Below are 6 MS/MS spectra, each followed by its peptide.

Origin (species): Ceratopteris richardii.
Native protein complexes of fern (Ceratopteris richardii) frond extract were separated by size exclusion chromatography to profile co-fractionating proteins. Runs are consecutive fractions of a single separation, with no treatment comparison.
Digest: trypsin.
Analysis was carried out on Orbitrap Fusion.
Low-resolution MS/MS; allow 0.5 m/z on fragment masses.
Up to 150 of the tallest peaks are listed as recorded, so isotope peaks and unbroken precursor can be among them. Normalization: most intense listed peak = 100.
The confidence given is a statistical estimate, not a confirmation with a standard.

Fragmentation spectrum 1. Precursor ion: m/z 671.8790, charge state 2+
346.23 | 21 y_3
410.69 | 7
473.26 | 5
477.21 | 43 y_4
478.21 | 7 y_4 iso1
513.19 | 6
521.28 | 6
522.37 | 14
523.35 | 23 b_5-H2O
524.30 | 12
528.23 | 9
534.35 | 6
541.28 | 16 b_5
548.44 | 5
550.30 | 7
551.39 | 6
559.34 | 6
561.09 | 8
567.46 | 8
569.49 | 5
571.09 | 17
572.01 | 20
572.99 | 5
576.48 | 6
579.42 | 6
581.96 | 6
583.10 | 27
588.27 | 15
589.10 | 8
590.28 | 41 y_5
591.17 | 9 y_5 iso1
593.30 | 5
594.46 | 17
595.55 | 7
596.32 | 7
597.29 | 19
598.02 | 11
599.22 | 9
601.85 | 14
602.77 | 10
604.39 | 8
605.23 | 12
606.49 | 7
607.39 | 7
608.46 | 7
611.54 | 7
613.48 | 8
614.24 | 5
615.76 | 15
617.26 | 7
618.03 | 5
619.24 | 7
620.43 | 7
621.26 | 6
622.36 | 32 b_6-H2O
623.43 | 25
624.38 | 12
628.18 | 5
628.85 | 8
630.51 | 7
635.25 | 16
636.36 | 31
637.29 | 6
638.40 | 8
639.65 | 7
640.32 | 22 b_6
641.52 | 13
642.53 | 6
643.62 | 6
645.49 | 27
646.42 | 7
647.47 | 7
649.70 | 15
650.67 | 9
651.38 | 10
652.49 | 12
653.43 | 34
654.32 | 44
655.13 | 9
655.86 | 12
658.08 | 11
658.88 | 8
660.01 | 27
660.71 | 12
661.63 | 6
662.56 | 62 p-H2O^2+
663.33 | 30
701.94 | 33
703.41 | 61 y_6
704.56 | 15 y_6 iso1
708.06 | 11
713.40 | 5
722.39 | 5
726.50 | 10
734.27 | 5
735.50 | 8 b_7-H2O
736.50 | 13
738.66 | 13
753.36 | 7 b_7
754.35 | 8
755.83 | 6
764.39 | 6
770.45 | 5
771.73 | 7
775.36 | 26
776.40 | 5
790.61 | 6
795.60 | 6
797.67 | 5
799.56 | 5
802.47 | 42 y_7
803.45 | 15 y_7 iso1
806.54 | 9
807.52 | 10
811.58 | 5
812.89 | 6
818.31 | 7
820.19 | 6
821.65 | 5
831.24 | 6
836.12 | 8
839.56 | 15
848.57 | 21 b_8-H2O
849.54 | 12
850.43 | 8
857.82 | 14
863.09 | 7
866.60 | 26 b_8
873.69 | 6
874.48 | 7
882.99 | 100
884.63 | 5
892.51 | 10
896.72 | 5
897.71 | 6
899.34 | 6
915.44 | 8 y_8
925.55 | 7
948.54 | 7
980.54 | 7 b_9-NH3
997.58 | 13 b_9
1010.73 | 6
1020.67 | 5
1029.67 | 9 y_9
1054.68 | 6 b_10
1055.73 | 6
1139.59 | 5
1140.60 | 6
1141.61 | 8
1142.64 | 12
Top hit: ELANLVLIMGNR
Probability correct: 99%

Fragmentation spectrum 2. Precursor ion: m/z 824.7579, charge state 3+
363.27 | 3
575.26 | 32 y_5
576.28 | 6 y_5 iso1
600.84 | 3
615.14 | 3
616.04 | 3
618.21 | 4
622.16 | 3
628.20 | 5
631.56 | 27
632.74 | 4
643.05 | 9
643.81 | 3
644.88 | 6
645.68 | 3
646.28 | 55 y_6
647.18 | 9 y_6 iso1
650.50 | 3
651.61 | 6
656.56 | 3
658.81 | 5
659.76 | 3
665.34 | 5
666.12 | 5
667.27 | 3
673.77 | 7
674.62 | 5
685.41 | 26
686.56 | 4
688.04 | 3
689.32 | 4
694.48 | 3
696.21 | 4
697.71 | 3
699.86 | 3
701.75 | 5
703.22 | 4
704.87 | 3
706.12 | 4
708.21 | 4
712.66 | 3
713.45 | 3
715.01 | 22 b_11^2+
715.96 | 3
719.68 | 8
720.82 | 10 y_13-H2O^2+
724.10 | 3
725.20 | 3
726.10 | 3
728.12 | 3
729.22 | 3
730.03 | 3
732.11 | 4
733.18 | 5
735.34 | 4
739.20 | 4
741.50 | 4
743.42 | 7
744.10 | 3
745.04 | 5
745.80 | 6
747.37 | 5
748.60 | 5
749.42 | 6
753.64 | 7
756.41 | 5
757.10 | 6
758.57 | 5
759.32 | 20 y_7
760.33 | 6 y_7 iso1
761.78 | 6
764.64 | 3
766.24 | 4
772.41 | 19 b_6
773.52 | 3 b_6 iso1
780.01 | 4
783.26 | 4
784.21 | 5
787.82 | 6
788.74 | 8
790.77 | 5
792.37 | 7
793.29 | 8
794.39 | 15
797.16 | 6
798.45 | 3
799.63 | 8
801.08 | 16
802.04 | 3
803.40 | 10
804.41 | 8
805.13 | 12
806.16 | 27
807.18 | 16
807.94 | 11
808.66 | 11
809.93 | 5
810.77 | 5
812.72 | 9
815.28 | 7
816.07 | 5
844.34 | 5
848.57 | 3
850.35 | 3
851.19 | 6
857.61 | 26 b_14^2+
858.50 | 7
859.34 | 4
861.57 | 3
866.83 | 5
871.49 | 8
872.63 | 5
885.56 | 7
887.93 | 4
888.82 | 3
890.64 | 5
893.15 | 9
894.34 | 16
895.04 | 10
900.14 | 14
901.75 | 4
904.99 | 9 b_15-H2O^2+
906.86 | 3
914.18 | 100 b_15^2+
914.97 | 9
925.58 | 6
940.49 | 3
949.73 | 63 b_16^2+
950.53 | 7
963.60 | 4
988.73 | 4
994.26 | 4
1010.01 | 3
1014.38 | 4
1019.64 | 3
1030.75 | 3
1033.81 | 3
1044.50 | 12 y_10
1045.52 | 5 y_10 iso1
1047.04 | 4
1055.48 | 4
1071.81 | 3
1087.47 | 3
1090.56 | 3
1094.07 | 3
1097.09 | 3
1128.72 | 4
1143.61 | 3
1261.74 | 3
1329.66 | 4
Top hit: IERPLYEIEWVGEVLAPDSEK
Probability correct: 98%

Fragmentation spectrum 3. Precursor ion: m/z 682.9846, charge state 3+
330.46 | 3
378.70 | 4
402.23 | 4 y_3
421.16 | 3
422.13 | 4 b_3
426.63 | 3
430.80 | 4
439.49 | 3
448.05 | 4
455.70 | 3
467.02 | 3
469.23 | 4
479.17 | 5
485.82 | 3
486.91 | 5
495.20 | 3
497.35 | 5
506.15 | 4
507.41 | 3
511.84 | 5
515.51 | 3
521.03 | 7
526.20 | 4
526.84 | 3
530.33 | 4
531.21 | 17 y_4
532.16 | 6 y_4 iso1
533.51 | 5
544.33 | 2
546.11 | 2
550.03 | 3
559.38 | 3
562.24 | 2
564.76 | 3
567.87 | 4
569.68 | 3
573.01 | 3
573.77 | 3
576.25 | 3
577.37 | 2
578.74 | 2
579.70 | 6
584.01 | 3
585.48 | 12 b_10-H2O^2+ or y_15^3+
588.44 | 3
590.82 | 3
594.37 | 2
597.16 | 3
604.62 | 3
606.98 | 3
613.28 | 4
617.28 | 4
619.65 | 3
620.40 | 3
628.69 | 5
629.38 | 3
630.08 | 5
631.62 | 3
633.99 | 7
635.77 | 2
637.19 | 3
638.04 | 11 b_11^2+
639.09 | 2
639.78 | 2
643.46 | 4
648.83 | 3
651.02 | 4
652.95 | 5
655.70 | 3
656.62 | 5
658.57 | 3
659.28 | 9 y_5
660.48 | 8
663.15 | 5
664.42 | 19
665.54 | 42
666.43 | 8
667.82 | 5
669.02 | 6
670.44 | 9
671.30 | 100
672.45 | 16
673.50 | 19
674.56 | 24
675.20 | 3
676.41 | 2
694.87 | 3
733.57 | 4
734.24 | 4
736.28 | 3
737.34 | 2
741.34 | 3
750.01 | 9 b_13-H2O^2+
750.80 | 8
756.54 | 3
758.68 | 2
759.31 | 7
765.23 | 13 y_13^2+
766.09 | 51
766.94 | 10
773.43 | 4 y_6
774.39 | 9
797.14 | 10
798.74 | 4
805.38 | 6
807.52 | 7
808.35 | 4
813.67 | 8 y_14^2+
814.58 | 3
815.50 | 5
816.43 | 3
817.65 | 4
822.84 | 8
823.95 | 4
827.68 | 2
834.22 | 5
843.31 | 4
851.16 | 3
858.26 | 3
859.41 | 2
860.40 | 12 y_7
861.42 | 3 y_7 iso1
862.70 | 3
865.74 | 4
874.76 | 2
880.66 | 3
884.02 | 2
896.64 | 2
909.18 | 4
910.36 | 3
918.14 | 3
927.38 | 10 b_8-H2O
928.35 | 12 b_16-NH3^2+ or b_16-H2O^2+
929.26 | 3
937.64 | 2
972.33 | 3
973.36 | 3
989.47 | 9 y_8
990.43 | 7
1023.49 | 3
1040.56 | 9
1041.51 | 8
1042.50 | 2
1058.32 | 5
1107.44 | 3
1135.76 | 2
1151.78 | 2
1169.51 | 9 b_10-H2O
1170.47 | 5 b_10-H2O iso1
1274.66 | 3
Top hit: EYEPHTSTIESNQENLR
Probability correct: 99%

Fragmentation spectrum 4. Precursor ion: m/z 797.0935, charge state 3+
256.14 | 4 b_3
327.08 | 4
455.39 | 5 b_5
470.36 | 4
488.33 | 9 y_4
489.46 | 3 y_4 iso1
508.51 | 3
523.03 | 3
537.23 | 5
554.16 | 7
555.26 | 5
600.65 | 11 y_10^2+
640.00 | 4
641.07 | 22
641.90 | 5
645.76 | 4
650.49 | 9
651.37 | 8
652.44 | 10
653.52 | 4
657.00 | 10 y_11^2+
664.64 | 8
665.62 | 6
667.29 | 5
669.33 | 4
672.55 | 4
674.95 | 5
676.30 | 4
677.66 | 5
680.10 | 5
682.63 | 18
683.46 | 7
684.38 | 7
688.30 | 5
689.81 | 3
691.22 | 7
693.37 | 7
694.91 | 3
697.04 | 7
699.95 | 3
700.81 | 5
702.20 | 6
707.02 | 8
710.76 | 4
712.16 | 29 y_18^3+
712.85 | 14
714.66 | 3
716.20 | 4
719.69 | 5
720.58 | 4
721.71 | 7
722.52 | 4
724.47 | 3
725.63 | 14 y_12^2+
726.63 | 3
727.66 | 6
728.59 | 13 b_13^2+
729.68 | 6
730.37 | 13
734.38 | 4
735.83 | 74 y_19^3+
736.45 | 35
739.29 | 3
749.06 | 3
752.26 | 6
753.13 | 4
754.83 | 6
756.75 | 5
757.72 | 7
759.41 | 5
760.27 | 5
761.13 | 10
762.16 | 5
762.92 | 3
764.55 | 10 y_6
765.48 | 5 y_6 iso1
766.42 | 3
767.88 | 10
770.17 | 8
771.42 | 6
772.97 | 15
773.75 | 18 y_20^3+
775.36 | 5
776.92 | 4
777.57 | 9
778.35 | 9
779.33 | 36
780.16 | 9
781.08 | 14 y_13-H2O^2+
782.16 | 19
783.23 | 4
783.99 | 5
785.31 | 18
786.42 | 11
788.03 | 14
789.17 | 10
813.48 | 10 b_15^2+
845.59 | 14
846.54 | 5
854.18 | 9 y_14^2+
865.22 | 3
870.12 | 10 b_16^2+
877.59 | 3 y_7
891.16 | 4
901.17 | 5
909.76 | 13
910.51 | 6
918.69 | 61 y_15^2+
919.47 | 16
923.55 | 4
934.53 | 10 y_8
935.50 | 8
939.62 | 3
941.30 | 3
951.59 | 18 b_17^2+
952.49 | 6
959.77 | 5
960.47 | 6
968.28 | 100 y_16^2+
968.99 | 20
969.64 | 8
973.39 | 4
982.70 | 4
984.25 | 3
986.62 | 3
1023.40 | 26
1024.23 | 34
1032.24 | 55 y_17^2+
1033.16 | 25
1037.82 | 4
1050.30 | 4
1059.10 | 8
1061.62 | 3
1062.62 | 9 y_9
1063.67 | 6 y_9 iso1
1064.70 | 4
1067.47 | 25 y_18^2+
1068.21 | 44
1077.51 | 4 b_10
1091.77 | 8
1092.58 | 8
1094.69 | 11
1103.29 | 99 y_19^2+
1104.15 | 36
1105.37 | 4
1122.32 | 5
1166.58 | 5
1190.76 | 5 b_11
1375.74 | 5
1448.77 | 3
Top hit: ALAAQVEQEHLHQGLIYPPFK
Probability correct: 99%

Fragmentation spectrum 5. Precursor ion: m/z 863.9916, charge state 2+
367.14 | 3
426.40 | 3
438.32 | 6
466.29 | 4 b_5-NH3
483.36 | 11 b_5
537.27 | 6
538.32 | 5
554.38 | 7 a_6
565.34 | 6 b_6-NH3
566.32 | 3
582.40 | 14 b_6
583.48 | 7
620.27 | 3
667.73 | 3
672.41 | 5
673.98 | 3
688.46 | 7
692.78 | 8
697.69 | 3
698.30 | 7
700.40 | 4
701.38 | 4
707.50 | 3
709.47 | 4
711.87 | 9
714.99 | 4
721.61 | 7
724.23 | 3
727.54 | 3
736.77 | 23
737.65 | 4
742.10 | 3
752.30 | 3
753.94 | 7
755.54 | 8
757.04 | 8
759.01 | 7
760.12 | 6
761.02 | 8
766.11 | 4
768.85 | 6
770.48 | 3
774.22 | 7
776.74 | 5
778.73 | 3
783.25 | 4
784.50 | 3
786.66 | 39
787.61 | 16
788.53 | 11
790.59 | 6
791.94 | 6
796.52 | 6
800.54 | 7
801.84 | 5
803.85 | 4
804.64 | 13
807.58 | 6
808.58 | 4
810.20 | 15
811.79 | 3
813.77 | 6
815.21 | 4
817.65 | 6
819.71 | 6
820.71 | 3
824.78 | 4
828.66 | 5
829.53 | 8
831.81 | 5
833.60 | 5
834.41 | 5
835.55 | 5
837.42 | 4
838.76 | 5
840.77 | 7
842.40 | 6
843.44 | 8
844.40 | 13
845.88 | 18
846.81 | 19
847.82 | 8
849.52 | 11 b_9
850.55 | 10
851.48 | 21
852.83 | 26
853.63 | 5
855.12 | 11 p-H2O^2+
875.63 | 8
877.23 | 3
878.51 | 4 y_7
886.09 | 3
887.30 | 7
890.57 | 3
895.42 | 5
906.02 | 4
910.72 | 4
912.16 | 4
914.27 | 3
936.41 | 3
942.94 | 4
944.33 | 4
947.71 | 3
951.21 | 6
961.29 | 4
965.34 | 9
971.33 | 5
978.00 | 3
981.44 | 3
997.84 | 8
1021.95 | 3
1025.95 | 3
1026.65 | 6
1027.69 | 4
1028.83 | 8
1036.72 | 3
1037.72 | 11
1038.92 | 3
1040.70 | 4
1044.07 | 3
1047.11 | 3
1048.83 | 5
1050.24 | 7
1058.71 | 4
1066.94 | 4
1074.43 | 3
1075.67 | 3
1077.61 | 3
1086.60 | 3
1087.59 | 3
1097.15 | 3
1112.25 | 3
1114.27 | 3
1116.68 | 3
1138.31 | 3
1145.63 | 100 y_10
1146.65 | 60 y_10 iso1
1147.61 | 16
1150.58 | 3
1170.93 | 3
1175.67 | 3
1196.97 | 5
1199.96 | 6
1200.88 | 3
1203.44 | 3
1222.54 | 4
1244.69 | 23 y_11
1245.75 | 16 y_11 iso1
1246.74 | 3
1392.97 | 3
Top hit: LGVNVVPGIEEVNIFK
Probability correct: 90%

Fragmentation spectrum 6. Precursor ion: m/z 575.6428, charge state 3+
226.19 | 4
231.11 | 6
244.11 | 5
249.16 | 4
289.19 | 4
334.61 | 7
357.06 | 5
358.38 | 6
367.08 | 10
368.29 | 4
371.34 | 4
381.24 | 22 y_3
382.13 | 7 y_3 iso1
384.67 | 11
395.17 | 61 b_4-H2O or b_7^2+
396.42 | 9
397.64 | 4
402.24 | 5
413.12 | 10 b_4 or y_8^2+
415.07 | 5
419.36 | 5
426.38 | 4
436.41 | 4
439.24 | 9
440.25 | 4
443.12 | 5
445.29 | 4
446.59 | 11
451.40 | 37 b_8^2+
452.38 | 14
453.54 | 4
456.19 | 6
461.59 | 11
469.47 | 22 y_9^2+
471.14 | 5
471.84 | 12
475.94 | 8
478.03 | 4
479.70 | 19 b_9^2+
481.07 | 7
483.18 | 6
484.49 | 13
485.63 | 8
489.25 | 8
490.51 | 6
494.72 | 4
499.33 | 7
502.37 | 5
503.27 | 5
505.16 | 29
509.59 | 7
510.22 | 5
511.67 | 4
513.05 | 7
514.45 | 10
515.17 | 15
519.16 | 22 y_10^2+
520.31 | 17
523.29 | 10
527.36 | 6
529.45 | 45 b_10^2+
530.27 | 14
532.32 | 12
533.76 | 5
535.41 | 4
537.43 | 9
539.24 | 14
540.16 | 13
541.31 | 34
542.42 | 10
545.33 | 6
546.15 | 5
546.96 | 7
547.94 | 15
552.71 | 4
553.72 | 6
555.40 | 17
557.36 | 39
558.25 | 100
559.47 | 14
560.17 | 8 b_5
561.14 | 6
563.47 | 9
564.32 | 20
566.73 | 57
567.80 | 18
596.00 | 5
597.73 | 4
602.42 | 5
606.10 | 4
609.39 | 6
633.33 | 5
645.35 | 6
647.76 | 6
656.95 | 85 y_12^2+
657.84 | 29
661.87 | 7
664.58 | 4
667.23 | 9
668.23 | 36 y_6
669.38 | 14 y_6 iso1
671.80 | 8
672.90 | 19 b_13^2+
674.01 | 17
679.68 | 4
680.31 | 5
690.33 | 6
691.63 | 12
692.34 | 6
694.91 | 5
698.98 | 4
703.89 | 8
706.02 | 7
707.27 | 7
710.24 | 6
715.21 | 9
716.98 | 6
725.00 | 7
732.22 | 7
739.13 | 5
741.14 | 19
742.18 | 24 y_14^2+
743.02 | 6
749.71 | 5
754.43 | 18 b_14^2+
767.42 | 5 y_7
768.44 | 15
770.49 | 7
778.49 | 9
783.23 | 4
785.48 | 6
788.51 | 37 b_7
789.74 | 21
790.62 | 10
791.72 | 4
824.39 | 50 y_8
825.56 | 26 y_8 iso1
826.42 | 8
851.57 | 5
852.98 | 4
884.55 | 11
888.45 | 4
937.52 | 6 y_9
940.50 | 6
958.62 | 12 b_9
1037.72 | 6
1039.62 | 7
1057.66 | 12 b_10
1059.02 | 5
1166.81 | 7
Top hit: EIAVFEVLGVSEAYAK
Probability correct: 99%